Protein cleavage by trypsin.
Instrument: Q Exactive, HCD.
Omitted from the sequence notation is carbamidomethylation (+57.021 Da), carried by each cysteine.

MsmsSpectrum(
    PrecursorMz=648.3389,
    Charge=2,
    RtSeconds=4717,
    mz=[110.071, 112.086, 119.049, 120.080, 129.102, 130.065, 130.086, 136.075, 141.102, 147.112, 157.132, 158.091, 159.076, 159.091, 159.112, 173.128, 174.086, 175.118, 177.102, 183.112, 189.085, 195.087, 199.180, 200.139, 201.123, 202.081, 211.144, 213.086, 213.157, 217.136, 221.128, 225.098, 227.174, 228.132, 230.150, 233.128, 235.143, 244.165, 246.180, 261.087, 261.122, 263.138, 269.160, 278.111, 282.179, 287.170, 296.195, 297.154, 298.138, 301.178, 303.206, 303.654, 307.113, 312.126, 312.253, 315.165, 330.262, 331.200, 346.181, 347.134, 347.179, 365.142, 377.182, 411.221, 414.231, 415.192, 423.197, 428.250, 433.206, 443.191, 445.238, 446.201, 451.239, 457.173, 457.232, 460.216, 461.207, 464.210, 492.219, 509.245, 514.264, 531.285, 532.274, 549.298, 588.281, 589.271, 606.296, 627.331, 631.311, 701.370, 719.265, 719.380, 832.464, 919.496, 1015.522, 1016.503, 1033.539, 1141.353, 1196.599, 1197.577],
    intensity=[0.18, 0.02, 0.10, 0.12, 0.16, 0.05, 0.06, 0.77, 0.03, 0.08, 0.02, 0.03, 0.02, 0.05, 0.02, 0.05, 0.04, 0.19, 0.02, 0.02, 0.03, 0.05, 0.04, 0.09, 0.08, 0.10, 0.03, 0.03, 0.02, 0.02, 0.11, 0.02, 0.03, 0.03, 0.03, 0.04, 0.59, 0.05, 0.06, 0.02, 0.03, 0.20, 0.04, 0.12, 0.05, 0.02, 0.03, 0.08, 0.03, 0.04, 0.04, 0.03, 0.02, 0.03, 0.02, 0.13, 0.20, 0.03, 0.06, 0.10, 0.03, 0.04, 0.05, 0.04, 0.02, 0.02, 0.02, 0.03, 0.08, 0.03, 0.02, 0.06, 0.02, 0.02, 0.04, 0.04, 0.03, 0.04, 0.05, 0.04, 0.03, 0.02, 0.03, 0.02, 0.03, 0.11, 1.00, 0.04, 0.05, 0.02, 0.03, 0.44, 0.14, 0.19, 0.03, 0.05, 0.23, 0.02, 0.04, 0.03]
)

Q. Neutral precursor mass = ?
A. Taking the proton mass 1.00728 off the m/z and then multiplying by 2 gives 1294.663 Da.

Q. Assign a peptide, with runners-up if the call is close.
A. VYNSLLPYGNR
Chance of being right: 99%
Not ruled out: -

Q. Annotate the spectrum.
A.
y_5	606.296
imm(Y)	136.075
a_2	235.143
y_6	719.380
y_9	1033.539
b_2	263.138
y_1	175.118
y_8	919.496
y_7	832.464
int(NSL)	315.165
int(YN)	278.111
y_5-NH3	589.271
int(NS)	202.081
int(YNS-H2O)	347.134
int(NSL-H2O)	297.154
int(SL)	201.123
b_4-H2O	446.201
y_3	346.181
int(SL-CO)	173.128
b_3	377.182
y_4-NH3	492.219
y_9-NH3	1016.503
y_4	509.245
int(PY-CO)	233.128
int(YNS)	365.142
b_4	464.210
int(LL-CO)	199.180
y_10	1196.599
int(NS-CO)	174.086
int(PY)	261.122
int(LP)	211.144
y_5^2	303.654
y_9-H2O	1015.522
int(NSLL)	428.250
int(LL)	227.174
y_1-NH3	158.091
imm(R-NH3)	112.086
int(SL-H2O)	183.112

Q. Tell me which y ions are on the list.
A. y1, y3, y4, y5, y6, y7, y8, y9 and y10.